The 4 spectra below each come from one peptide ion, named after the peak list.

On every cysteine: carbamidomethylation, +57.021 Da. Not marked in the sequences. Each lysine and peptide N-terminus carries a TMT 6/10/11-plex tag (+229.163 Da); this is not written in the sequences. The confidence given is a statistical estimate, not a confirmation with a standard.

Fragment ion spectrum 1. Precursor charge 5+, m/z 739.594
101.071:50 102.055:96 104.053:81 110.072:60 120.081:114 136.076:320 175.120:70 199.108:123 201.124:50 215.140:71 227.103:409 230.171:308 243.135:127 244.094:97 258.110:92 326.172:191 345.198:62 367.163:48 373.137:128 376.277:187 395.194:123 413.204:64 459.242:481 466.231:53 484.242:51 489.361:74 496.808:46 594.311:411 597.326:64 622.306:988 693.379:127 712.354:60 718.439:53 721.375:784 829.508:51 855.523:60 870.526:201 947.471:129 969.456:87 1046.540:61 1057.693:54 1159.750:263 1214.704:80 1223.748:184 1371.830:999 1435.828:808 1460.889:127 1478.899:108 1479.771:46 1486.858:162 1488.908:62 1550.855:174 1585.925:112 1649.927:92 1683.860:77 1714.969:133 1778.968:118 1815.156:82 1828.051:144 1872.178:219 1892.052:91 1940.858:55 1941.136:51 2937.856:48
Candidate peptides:
* DNYVPEVSALDQEIIEVDPDTKEM[Oxidation]LK, confident, 99%
Mods: oxidation on M24 | Share of listed intensity explained: 81% | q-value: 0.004 | Taxon: Homo sapiens
Marked peaks: 1371.830 -> y8-CH4SO | 622.306 -> b3 | 1435.828 -> y8 | 721.375 -> b4 | 459.242 -> b2 | 594.311 -> a3 | 227.103 -> internal PE | 136.076 -> imm Y | 230.171 -> whole tag | 1159.750 -> y6-CH4SO | 326.172 -> internal VPE | 376.277 -> y1 | 1223.748 -> y6 | 1550.855 -> y9 | 1486.858 -> y9-CH4SO | 1828.051 -> y12-CH4SO | 1714.969 -> y11-CH4SO | 947.471 -> b6 | 373.137 -> internal DQE | 243.135 -> internal EI | 693.379 -> a4 | 199.108 -> internal PE-CO | 1778.968 -> y11 | 1585.925 -> y10-CH4SO | 244.094 -> internal DQ | 102.055 -> imm E | 1649.927 -> y10 | 258.110 -> internal QE | 1892.052 -> y12 | 104.053 -> imm M | 489.361 -> y2 | 215.140 -> internal EI-CO | 597.326 -> internal PEVSAL | 413.204 -> internal PEVS | 345.198 -> b1 | 1046.540 -> b7 | 484.242 -> internal PEVSA | 1941.136 -> y13-CH4SO | 101.071 -> imm Q

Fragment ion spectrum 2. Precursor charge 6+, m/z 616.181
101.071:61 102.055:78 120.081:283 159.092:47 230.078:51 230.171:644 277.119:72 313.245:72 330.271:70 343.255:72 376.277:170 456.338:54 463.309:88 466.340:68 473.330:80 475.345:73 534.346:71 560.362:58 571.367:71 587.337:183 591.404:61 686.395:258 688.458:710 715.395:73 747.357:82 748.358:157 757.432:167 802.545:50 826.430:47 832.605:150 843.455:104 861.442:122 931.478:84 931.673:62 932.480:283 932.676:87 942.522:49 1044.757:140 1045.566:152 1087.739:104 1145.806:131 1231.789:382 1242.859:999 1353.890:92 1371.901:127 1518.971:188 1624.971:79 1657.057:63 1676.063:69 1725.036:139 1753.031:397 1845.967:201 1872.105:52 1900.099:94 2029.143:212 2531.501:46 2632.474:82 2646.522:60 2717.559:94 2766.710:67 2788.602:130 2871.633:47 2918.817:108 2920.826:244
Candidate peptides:
* LLDDAM[Oxidation]AADKSDEWFAKHNKPK, confident, 99%
Mods: oxidation on M6 | Share of listed intensity explained: 25% | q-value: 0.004 | Taxon: Homo sapiens
Marked peaks: 230.171 -> whole tag | 120.081 -> imm F | 686.395 -> b4 | 376.277 -> y1 | 757.432 -> b5 | 2788.602 -> y16 | 2717.559 -> y15 | 473.330 -> y2 | 102.055 -> imm E | 343.255 -> b1 | 571.367 -> b3 | 1657.057 -> y8 | 2646.522 -> y14 | 456.338 -> b2 | 159.092 -> imm W | 2871.633 -> y17-CH4SO | 2531.501 -> y13

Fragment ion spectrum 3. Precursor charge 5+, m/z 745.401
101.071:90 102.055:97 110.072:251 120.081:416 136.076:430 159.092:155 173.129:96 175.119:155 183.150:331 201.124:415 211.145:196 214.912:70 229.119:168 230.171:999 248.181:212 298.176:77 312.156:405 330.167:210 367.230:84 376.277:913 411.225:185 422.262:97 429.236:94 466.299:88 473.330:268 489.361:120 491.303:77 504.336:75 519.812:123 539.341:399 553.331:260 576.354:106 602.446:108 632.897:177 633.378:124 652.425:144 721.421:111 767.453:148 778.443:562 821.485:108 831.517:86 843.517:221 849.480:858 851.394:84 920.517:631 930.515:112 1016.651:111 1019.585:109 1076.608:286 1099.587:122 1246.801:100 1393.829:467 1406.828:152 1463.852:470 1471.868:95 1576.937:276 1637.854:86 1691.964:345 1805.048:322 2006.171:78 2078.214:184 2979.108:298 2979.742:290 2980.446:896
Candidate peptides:
* HVSPAGAAVGIPLSEDEAKVCM[Oxidation]VYDLYK, confident, 99%
Mods: oxidation on M22 | Share of listed intensity explained: 46% | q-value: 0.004 | Taxon: Homo sapiens
Marked peaks: 230.171 -> whole tag | 376.277 -> y1 | 849.480 -> b7 | 920.517 -> b8 | 778.443 -> b6 | 136.076 -> imm Y | 312.156 -> internal LSE-H2O | 539.341 -> y2 | 1076.608 -> b10 | 553.331 -> b3 | 110.072 -> imm H | 330.167 -> internal LSE | 767.453 -> y4 | 652.425 -> y3 | 930.515 -> y5 | 721.421 -> b5 | 1019.585 -> b9 | 821.485 -> a7 | 102.055 -> imm E | 466.299 -> b2 | 367.230 -> b1 | 298.176 -> internal PLS

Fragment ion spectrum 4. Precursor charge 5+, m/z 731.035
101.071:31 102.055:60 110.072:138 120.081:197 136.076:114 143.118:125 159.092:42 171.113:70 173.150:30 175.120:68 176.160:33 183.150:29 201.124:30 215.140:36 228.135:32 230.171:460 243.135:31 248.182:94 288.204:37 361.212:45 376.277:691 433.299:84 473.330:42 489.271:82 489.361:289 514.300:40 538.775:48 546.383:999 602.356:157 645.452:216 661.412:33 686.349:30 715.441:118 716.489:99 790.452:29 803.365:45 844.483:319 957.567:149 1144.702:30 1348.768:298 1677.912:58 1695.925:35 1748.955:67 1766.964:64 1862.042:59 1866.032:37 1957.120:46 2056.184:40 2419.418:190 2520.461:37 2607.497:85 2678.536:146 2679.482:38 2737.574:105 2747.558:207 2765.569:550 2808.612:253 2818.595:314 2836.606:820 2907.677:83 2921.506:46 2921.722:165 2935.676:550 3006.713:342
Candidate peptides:
* MQLLEIITTEKTSKDTSASAVAVGLK, confident, 99%
Mods: only the fixed ones | Share of listed intensity explained: 78% | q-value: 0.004 | Taxon: Homo sapiens
Marked peaks: 546.383 -> y3 | 2836.606 -> b20 | 376.277 -> y1 | 2765.569 -> b19 | 2935.676 -> b21 | 230.171 -> whole tag | 3006.713 -> b22 | 844.483 -> b5 | 2818.595 -> b20-H2O | 489.361 -> y2 | 2808.612 -> a20 | 645.452 -> y4 | 2747.558 -> b19-H2O | 2419.418 -> b15 | 602.356 -> b3 | 957.567 -> b6 | 2678.536 -> b18 | 143.118 -> internal AV-CO | 715.441 -> b4 | 2737.574 -> a19 | 716.489 -> y5 | 2607.497 -> b17 | 2907.677 -> a21 | 489.271 -> b2 | 171.113 -> internal AV | 102.055 -> imm E | 361.212 -> b1 | 2520.461 -> b16 | 215.140 -> internal IT | 228.135 -> internal AVG | 243.135 -> internal LE | 101.071 -> imm Q

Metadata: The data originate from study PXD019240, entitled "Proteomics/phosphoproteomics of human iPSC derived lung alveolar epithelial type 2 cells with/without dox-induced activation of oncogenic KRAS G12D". Organism(s): Homo sapiens. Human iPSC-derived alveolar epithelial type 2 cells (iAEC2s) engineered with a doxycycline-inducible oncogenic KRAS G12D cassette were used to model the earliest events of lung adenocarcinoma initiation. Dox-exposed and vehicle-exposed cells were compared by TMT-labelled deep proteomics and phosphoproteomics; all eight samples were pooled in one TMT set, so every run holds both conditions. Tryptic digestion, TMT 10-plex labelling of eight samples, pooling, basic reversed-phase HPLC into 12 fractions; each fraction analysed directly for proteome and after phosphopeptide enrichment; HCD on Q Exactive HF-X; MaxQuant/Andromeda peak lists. The sample was digested using trypsin. The measurements were made on Q Exactive HF-X. Processing: isotope clusters collapsed and converted to charge 1; other peaks left as measured.